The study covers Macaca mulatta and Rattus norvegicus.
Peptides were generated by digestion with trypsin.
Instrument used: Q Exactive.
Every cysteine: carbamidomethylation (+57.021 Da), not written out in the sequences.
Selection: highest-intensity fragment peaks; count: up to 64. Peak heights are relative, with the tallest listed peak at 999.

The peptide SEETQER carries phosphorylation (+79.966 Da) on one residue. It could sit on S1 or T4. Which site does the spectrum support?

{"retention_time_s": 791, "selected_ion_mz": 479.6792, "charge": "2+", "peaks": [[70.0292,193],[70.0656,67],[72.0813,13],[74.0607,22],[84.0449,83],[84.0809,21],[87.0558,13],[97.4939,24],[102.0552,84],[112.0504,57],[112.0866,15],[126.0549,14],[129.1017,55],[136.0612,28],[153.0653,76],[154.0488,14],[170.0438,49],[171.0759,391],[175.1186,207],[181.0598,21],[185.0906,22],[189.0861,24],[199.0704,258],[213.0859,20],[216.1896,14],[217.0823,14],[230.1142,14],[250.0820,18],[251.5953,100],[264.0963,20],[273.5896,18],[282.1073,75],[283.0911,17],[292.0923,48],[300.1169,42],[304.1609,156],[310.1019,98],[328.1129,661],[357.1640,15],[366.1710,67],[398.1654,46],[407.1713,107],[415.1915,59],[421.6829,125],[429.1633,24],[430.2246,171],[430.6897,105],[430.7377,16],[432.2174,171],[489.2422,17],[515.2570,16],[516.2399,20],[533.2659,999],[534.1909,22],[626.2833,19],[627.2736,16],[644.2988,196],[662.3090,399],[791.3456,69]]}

Site = S1; peptide = S(ph)EETQER. The ion evidence from y4+ at 533.2659, y5+ at 662.3090 and y6+ at 791.3456 matches a modified S1 and not a modification on T4.

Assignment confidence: 99%
Matched peaks:
533.2659 → y4+
328.1129 → b3-H3PO4+
662.3090 → y5+
199.0704 → b2-H3PO4+
175.1186 → y1+
644.2988 → y5-H2O+
432.2174 → y3+
304.1609 → y2+
430.6897 → precursor-H3PO4++
102.0552 → immonium E
84.0449 → immonium E-H2O
791.3456 → y6+
415.1915 → y3-NH3+
429.1633 → b4-H3PO4+
74.0607 → immonium T
516.2399 → y4-NH3+
515.2570 → y4-H2O+
112.0866 → immonium R-NH3
230.1142 → internal TQ